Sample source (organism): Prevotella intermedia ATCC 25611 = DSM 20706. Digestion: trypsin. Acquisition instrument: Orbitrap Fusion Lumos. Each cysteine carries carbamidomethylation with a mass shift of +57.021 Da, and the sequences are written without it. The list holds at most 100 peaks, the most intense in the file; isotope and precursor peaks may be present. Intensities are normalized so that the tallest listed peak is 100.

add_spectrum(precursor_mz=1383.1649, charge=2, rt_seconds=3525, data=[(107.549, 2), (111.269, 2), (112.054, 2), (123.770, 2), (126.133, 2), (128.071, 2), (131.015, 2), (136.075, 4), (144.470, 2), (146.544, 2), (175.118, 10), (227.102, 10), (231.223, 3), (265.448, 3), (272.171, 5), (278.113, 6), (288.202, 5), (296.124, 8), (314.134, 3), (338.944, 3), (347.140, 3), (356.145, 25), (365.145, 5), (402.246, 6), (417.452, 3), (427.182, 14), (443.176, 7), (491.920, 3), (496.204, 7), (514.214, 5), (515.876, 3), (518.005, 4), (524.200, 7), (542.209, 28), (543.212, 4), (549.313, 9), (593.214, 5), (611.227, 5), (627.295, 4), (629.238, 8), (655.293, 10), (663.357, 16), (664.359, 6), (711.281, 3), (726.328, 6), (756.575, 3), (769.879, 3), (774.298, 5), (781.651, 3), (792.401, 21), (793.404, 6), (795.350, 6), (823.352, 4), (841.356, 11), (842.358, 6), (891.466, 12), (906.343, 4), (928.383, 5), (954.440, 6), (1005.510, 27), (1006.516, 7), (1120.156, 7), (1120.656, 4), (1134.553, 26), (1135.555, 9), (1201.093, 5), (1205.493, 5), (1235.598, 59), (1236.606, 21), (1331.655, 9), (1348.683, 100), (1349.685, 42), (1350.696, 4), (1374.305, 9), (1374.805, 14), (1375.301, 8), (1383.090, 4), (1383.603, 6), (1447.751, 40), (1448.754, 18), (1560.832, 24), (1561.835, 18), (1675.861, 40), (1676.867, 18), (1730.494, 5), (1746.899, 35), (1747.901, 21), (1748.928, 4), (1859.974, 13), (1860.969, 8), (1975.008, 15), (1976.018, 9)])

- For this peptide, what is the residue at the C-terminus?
  Arginine, symbol R.

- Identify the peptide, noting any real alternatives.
  YNSPEEADLADLVLTENVENFNLR - near certain, 99%

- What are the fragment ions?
  175.118  y1
288.202  y2
402.246  y3
549.313  y4
663.357  y5
792.401  y6
891.466  y7
1005.510  y8
1134.553  y9
1235.598  y10
1348.683  y11
1447.751  y12
1560.832  y13
1675.861  y14
1746.899  y15
1859.974  y16
1975.008  y17
1201.093  y21^2
278.113  b2
365.145  b3
906.343  b8
1205.493  b11
1331.655  y11-NH3
774.298  b7-NH3
227.102  internal PE
296.124  internal SPE-H2O
314.134  internal SPE
356.145  internal PEE
427.182  internal PEEA
443.176  internal SPEE
542.209  internal PEEAD
655.293  internal PEEADL
136.075  imm. Y
543.212  internal PEEAD iso1
664.359  y5 iso1
793.404  y6 iso1
1006.516  y8 iso1
1135.555  y9 iso1
1236.606  y10 iso1
1349.685  y11 iso1
1350.696  y11 iso2
1448.754  y12 iso1
1561.835  y13 iso1
1676.867  y14 iso1
1747.901  y15 iso1
1860.969  y16 iso1
1976.018  y17 iso1

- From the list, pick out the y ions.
  y1, y2, y3, y4, y5, y6, y7, y8, y9, y10, y11, y12, y13, y14, y15, y16, y17 and y21.

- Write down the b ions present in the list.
  b2, b3, b8 and b11.

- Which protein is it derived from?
  Uncharacterized protein (CUB97_09345, A0A2M8MB78), residues 108 to 131.

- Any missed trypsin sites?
  It has none.